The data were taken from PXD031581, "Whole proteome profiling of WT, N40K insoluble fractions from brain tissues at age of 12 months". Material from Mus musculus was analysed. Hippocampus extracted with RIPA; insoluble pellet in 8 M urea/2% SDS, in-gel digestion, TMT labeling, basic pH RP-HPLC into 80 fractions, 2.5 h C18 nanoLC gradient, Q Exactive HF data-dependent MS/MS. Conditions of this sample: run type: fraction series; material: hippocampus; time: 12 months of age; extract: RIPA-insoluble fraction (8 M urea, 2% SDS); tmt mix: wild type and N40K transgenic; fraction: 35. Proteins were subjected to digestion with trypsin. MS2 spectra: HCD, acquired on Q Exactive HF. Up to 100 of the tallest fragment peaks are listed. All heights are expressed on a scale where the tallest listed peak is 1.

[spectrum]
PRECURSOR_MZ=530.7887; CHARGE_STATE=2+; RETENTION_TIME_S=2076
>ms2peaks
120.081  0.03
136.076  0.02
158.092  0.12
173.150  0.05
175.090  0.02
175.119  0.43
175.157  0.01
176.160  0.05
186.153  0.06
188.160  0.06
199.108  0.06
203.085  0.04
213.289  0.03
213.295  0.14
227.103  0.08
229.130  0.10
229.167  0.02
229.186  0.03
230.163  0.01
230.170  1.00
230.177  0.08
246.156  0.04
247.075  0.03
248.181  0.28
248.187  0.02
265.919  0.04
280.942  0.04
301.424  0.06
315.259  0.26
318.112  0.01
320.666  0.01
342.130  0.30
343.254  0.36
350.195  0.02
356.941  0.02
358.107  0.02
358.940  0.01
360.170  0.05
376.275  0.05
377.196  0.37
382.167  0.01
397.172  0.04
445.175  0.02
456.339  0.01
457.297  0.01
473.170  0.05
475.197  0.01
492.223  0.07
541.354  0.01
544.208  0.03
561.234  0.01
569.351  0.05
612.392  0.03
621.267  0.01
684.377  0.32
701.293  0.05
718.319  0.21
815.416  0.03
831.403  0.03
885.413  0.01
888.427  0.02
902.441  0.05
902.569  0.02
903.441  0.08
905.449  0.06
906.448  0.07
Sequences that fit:
  (+229.16)-LPEDMAR | 0.99
Mods: a TMT 6/10/11-plex tag on the N-terminus
Chemical formula: C42[13C]4H78N11[15N]O14S
Theoretical neutral mass: 1059.5586 Da
Mass error: +4.0 ppm
Intensity explained: 72%
Cleavages seen: 6 of 6
Protein: Serine/threonine-protein kinase MRCK beta (Cdc42bpb, Q7TT50)
Location: 172-178
Ion assignments: 175.119 -> y1 | 246.156 -> y2 | 377.196 -> y3 | 492.223 -> y4 | 621.267 -> y5 | 718.319 -> y6 | 343.254 -> b1 | 569.351 -> b3 | 684.377 -> b4 | 815.416 -> b5 | 158.092 -> y1-NH3 | 229.130 -> y2-NH3 | 360.170 -> y3-NH3 | 475.197 -> y4-NH3 | 701.293 -> y6-NH3 | 315.259 -> a1 | 541.354 -> a3 | 175.090 -> int MA-CO | 199.108 -> int PE-CO | 203.085 -> int MA | 227.103 -> int PE | 247.075 -> int DM | 318.112 -> int DMA | 342.130 -> int PED | 473.170 -> int PEDM | 544.208 -> int PEDMA | 230.170 -> tag ion